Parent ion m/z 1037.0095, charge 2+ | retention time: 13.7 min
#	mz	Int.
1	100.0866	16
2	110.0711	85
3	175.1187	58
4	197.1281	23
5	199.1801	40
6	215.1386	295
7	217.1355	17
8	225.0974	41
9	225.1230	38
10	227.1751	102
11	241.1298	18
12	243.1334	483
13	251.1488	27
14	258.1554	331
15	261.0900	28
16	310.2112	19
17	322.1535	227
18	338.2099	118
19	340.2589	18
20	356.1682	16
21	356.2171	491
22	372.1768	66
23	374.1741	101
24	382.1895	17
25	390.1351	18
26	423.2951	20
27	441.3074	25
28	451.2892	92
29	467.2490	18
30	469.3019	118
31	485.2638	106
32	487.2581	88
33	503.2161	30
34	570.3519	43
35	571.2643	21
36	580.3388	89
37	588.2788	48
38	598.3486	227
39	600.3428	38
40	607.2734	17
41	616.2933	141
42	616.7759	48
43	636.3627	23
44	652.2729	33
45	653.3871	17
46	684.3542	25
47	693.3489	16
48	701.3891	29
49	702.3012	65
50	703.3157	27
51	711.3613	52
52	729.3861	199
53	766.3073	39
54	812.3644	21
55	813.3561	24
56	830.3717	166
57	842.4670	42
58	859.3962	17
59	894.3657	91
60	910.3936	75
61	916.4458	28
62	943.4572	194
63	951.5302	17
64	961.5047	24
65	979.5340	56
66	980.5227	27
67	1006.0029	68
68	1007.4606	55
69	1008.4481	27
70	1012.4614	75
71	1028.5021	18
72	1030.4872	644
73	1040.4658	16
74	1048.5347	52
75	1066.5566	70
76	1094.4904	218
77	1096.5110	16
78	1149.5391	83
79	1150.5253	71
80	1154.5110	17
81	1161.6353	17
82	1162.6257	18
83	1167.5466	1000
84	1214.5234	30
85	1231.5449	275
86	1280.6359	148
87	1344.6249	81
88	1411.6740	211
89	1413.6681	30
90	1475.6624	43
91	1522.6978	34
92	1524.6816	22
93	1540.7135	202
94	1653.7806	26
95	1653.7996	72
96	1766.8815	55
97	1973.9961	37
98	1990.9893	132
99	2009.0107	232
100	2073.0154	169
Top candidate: EILLEMIHSIQNSQDM(ox)R
Conf.: near certain
Formula: C86H145N25O30S2
Calculated mass: 2072.0031 Da
Mass error: +0.7 ppm
Intensity explained: 77%
Bonds covered: 13 of 16
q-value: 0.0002
Neutral mass: 2072.004 Da
Residues the ladder does not order: E1-I2, S13-D15
Peak identities:
1167.5466,y10-CH4SO
1030.4872,y9-CH4SO
356.2171,b3
243.1334,b2
258.1554,y2-CH4SO
215.1386,a2
1231.5449,y10
322.1535,y2
598.3486,b5
1094.4904,y9
1411.6740,y12-CH4SO
1540.7135,y13-CH4SO
729.3861,b6
943.4572,y8-CH4SO
2073.0154,parent
830.3717,y7-CH4SO
1280.6359,y11-CH4SO
469.3019,b4
338.2099,b3-H2O
374.1741,int(LEM)
451.2892,b4-H2O
894.3657,y7
580.3388,b5-H2O
487.2581,int(LLEM)
110.0711,immonium H
1344.6249,y11
1653.7996,y14-CH4SO
1066.5566,b9
175.1187,y1
979.5340,b8
1007.4606,y8
1766.8815,y15-CH4SO
1048.5347,b9-H2O
711.3613,b6-H2O
570.3519,a5
1475.6624,y12
842.4670,b7
766.3073,y6
225.1230,b2-H2O
652.2729,y5
1214.5234,y10-NH3
701.3891,a6
441.3074,a4
961.5047,b8-H2O
1028.5021,parent-NH3(2+)
340.2589,int(ILL)
859.3962,y14(2+)
1161.6353,b10-H2O
382.1895,int(MIH)
607.2734,y10-H2O(2+)
951.5302,a8

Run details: The peptides come from proteins digested with trypsin. Data were collected on Orbitrap Fusion Lumos.